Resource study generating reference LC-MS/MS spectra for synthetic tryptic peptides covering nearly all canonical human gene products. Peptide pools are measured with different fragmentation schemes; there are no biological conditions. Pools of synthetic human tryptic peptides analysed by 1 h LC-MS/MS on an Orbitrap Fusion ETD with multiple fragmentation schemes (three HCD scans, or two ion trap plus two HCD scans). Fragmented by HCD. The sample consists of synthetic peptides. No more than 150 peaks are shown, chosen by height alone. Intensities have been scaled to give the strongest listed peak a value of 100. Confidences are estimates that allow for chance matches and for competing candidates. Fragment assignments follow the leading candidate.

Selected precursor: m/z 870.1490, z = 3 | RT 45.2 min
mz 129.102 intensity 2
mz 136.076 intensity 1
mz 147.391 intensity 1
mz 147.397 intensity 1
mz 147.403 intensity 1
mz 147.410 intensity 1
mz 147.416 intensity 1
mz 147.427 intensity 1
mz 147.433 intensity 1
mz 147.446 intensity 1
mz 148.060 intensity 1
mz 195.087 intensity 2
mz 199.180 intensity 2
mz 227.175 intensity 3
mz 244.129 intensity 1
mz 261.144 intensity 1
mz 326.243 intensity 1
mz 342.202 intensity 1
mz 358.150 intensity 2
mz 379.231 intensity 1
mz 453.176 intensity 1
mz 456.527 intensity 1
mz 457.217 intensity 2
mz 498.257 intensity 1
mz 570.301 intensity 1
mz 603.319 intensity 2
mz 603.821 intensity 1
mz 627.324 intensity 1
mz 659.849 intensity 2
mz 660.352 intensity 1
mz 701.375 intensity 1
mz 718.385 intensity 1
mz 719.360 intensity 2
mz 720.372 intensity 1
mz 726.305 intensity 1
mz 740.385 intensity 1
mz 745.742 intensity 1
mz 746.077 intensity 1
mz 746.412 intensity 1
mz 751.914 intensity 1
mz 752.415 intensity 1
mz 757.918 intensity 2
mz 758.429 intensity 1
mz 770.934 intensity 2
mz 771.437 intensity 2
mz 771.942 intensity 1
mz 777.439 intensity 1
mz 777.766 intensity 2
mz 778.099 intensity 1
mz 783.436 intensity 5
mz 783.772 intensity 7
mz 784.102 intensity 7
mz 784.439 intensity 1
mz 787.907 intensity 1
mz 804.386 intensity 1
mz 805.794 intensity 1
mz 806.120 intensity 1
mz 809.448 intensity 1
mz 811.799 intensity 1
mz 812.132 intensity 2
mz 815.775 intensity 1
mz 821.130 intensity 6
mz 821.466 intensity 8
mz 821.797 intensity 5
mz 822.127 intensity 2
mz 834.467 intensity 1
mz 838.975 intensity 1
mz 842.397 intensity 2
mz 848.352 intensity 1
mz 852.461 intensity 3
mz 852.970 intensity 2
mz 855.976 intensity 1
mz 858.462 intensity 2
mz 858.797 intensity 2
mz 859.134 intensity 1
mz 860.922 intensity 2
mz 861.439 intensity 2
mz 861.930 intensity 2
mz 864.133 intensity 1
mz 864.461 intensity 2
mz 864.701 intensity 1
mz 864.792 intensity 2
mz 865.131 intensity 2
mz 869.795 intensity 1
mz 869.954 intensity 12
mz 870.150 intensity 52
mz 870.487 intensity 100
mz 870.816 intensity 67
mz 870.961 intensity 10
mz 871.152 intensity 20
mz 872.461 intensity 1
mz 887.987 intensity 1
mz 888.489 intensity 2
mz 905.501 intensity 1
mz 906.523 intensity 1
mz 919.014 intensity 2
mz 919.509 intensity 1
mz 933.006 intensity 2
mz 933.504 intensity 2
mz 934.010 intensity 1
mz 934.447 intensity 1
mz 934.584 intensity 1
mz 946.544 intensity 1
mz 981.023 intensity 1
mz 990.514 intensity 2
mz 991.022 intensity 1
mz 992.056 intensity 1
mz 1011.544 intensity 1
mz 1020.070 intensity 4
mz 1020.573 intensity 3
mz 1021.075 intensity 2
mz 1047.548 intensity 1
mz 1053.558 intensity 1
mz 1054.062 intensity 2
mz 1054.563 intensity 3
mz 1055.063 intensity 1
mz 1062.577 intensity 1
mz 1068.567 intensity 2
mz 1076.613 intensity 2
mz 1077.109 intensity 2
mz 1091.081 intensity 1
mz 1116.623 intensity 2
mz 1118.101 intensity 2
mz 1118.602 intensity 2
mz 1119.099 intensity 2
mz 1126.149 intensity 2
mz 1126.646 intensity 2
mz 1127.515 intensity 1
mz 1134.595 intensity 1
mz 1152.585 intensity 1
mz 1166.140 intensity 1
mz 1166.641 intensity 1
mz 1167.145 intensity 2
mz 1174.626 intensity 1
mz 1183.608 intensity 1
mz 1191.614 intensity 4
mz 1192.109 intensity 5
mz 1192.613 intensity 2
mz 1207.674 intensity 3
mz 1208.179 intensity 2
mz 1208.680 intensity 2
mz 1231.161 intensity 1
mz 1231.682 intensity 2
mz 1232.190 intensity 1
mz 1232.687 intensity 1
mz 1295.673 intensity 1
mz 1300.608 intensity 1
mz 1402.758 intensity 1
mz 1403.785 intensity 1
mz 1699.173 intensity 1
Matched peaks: 148.060 = y1 +E | 261.144 = y2 +L | 777.439 = y6 | 834.467 = y7 +G | 905.501 = y8 +A | 1068.567 = y9 +Y | 603.319 = y10^2+ +H | 701.375 = y12^2+ +PV | 757.918 = y13^2+ +I | 1020.070 = y18^2+ | 1076.613 = y19^2+ +I | 1126.149 = y20^2+ +V | 195.087 = b2 +GH | 358.150 = b3 +Y | 457.217 = b4 +V | 570.301 = b5 +I | 627.324 = b6 +G | 852.461 = b8 +PK | 1207.674 = b11 +IEI | 1403.785 = b13 +PV | 770.934 = b14^2+ +H | 887.987 = b16^2+ +YA | 1054.062 = b19^2+ +GQF | 1118.101 = b20^2+ +K | 1174.626 = b21^2+ +L | 888.489 = y8-17 | 1011.544 = y18-17^2+ | 1166.140 = b21-17^2+ | 864.133 = parent-18^3+ | 864.461 = parent-17^3+ | 136.076 = immonium Y | 603.821 = y10^2+ isotope | 771.437 = b14^2+ isotope | 771.942 = b14^2+ 2nd isotope | 864.792 = parent-17^3+ isotope | 865.131 = parent-17^3+ 2nd isotope | 1020.573 = y18^2+ isotope | 1021.075 = y18^2+ 2nd isotope | 1054.563 = b19^2+ isotope | 1055.063 = b19^2+ 2nd isotope | 1077.109 = y19^2+ isotope | 1118.602 = b20^2+ isotope | 1119.099 = b20^2+ 2nd isotope | 1126.646 = y20^2+ isotope | 1166.641 = b21-17^2+ isotope | 1167.145 = b21-17^2+ 2nd isotope | 1208.680 = b11 isotope
Shortlist:
- GHYVIGPKIEIPVHYAGQFKLLE [99%]
Modified residues: none
Calculated monoisotopic mass: 2607.4213 Da
Cleavages seen: 17 of 22